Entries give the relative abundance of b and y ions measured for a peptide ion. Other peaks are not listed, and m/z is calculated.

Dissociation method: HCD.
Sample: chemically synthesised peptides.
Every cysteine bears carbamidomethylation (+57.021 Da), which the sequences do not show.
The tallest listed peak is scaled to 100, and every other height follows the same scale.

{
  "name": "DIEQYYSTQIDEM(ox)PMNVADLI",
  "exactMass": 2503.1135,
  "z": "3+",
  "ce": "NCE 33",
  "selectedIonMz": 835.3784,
  "peaks": [[132.102,50,"y1"],[229.118,100,"b2"],[245.186,50,"y2"],[358.161,55,"b3"],[486.219,60,"b4"],[649.283,89,"b5"],[812.346,33,"b6"],[872.455,9,"y8"],[899.378,9,"b7"],[1128.484,15,"b9"]]
}

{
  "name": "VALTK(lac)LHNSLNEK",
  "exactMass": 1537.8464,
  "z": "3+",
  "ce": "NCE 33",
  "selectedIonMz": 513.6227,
  "peaks": [[147.113,41,"y1"],[171.113,74,"b2"],[276.155,20,"y2"],[284.197,4,"b3"],[385.245,25,"b4"],[390.198,22,"y3"],[421.212,12,"y7++"],[477.754,10,"y8++"],[503.282,10,"y4"],[577.812,44,"y9++"],[590.314,24,"y5"],[628.336,92,"y10++"],[684.878,76,"y11++"],[704.357,45,"y6"],[720.396,55,"y12++"],[841.416,100,"y7"],[954.500,67,"y8"],[1154.616,18,"y9"],[1255.664,16,"y10"]]
}

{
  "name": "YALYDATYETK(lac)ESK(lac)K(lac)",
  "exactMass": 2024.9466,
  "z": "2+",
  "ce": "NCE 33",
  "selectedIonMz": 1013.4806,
  "peaks": [[235.108,100,"b2"],[348.192,34,"b3"],[835.441,6,"y5"],[1065.531,37,"y7"],[1228.594,43,"y8"],[1329.642,40,"y9"],[1400.679,21,"y10"],[1515.706,45,"y11"],[1678.769,26,"y12"]]
}

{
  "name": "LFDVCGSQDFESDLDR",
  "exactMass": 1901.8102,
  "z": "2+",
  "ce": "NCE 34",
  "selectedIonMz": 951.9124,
  "peaks": [[175.119,38,"y1"],[261.160,32,"b2"],[290.146,8,"y2"],[376.187,100,"b3"],[403.230,34,"y3"],[475.255,6,"b4"],[518.257,8,"y4"],[605.289,31,"y5"],[635.286,1,"b5"],[714.788,3,"y12++"],[734.332,21,"y6"],[779.339,1,"b7"],[881.400,50,"y7"],[996.427,36,"y8"],[1124.485,20,"y9"],[1211.517,24,"y10"],[1268.539,94,"y11"],[1428.570,88,"y12"],[1527.638,13,"y13"],[1642.665,21,"y14"]]
}

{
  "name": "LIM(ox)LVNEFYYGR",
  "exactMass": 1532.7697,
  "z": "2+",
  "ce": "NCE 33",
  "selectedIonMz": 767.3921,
  "peaks": [[175.119,23,"y1"],[227.175,24,"b2"],[232.140,16,"y2"],[374.211,75,"b3"],[395.204,17,"y3"],[487.295,8,"b4"],[558.267,17,"y4"],[705.336,31,"y5"],[834.378,18,"y6"],[948.421,100,"y7"],[1047.489,76,"y8"],[1160.573,66,"y9"],[1307.609,21,"y10"]]
}

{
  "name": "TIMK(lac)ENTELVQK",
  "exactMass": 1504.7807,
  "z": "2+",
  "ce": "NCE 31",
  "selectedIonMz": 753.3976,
  "peaks": [[147.113,70,"y1"],[215.139,100,"b2"],[275.171,28,"y2"],[346.180,3,"b3"],[374.240,15,"y3"],[487.324,21,"y4"],[546.296,2,"b4"],[566.781,1,"b9++"],[580.812,5,"y9++"],[616.366,18,"y5"],[646.332,12,"y10++"],[717.414,5,"y6"],[789.381,3,"b6"],[831.457,18,"y7"],[890.429,1,"b7"],[960.500,44,"y8"],[1132.555,4,"b9"],[1160.616,15,"y9"],[1291.656,6,"y10"]]
}